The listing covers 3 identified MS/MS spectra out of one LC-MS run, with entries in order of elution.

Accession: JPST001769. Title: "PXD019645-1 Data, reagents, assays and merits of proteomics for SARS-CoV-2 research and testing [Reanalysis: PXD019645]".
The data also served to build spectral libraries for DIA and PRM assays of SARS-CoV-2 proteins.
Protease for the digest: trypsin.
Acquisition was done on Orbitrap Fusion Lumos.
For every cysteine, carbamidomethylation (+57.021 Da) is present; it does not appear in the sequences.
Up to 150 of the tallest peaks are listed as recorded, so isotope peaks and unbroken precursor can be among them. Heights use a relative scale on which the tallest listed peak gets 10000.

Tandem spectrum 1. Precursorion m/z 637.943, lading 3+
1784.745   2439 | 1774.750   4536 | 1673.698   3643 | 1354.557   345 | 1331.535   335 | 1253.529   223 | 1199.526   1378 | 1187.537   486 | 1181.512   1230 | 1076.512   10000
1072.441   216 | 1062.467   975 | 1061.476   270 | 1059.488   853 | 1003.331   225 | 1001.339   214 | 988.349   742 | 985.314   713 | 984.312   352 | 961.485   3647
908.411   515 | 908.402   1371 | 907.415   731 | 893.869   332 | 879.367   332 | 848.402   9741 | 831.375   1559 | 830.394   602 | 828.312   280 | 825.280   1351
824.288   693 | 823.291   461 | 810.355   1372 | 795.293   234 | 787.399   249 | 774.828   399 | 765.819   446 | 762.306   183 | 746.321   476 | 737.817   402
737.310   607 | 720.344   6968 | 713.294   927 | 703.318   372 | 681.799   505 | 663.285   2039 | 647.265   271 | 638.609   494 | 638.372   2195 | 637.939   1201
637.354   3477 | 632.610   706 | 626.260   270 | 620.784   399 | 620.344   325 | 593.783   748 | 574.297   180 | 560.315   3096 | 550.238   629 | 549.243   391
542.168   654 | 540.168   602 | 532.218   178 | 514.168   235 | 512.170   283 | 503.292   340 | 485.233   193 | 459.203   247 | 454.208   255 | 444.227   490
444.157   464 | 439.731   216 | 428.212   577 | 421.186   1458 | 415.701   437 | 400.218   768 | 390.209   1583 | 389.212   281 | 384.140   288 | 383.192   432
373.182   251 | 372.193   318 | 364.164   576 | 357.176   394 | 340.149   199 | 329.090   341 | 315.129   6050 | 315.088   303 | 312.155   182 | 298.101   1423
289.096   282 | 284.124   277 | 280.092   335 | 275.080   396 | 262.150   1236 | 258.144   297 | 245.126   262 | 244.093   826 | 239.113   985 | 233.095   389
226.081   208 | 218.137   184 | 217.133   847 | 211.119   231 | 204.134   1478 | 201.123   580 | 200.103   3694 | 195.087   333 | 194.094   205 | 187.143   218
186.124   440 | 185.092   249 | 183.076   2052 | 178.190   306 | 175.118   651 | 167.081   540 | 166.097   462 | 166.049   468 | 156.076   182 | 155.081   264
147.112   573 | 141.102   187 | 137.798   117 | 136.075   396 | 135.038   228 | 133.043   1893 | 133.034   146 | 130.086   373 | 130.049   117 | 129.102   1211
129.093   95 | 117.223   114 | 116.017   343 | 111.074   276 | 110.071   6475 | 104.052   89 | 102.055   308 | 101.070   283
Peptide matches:
#1 HTGERPFVCDYEGCGK - confident, 99%
Modifications: only the fixed ones | Intensity explained: 26%
Ions assigned: 102.055 immonium E, 110.071 immonium H, 111.074 immonium H M+1, 129.102 y1-H2O, 130.086 y1-NH3, 133.043 immonium C(cam), 136.075 immonium Y, 147.112 y1, 186.124 y2-H2O, 204.134 y2, 211.119 a2, 239.113 b2, 275.080 internal GCG, 364.164 y3, 421.186 y4, 532.218 y5-H2O, 637.939 prec³⁺, 681.799 b11²⁺, 713.294 y6, 737.310 b12-H2O²⁺, 737.817 b12-H2O²⁺ M+1, 746.321 b12²⁺, 765.819 b13-H2O²⁺, 774.828 b13²⁺, 828.312 y7, 879.367 y15-NH3²⁺, 988.349 y8, 1181.512 b10-H2O, 1199.526 b10, 1331.535 y11, 1673.698 y14, 1774.750 y15

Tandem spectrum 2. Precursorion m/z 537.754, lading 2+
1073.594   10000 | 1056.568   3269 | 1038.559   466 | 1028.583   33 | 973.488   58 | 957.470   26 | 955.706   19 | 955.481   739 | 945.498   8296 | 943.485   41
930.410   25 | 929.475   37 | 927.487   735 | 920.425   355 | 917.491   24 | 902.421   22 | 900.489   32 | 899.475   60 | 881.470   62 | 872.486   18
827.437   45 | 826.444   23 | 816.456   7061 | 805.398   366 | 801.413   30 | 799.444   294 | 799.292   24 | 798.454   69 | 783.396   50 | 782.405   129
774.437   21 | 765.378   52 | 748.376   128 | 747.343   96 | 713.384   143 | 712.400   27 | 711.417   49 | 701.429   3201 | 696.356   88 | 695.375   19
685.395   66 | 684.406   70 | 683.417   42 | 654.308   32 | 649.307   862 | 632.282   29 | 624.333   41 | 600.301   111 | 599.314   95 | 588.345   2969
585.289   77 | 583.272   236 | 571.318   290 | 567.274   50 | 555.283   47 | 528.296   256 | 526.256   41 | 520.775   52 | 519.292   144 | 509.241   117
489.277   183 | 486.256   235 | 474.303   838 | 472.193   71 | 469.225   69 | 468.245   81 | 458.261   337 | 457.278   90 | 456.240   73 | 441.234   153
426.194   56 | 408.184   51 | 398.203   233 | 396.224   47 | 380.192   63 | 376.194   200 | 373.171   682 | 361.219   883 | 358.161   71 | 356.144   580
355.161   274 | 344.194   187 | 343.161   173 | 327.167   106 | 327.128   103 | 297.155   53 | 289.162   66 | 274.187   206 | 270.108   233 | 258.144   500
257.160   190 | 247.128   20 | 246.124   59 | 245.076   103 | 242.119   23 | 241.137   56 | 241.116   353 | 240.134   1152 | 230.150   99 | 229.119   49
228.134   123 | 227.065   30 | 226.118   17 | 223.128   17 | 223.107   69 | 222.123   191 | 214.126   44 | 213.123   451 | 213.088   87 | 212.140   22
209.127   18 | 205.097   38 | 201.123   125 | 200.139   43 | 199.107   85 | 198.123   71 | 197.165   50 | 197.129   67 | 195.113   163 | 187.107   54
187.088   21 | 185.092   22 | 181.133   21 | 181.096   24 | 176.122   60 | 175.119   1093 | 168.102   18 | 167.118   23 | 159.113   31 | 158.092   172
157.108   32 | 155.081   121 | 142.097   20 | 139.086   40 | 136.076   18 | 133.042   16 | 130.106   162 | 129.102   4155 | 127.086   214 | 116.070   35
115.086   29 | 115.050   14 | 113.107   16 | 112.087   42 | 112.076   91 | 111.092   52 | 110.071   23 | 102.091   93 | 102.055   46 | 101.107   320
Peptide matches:
#1 GPDGVCLSGGR - fairly confident, 90%
Modifications: only the fixed ones | Intensity explained: 8%
Ions assigned: 112.087 immonium R-NH3, 127.086 a2, 133.042 immonium C(cam), 155.081 b2, 157.108 y1-H2O, 158.092 y1-NH3, 175.119 y1, 176.122 y1 M+1, 270.108 b3, 289.162 y3, 327.128 b4, 376.194 y4, 398.203 a5, 408.184 b5-H2O, 426.194 b5, 489.277 y5, 509.241 y10²⁺, 632.282 y6-NH3, 649.307 y6, 748.376 y7, 805.398 y8, 902.421 y9-H2O, 920.425 y9

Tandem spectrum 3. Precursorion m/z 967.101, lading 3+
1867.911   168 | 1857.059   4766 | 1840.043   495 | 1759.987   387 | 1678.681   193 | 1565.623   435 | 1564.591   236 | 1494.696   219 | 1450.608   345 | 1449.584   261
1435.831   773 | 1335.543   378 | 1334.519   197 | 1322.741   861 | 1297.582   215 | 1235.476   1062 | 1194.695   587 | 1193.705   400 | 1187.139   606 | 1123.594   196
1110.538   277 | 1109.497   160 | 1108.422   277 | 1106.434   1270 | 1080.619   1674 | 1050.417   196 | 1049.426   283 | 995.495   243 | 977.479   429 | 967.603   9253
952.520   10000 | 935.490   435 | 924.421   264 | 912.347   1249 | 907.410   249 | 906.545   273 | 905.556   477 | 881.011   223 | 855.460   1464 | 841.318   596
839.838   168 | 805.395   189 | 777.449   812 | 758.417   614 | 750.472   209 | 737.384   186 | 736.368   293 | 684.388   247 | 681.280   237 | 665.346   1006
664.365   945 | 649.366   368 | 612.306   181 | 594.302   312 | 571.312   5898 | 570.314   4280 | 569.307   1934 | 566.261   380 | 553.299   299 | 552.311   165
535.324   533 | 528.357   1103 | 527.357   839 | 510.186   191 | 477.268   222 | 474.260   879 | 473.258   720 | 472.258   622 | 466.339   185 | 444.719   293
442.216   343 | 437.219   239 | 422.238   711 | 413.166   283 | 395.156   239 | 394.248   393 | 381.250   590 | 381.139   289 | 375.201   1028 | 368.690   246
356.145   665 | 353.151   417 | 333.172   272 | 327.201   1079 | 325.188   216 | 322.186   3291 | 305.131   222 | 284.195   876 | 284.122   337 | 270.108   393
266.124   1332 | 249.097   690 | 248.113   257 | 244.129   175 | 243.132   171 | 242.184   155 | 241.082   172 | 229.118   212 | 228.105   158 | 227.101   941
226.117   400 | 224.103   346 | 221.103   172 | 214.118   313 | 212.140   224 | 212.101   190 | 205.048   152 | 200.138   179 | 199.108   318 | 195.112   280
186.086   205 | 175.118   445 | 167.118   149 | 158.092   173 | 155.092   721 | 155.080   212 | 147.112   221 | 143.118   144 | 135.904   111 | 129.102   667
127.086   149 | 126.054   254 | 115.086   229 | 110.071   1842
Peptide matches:
#1 HQSLGAAASTANLLDDVEGHACDEDFR - confident, 99%
Modifications: only the fixed ones | Intensity explained: 20%
Ions assigned: 110.071 immonium H, 158.092 y1-NH3, 175.118 y1, 214.118 internal AAA, 248.113 b2-H2O, 249.097 b2-NH3, 266.124 b2, 322.186 y2, 333.172 b7²⁺, 353.151 b3, 368.690 b8²⁺, 437.219 y3, 566.261 y4, 594.302 b6, 665.346 b7, 681.280 y5, 736.368 b8, 805.395 b9-H2O, 841.318 y6, 907.410 b10-NH3, 912.347 y7, 977.479 b11-H2O, 995.495 b11, 1049.426 y8, 1106.434 y9, 1235.476 y10, 1334.519 y11, 1449.584 y12, 1564.591 y13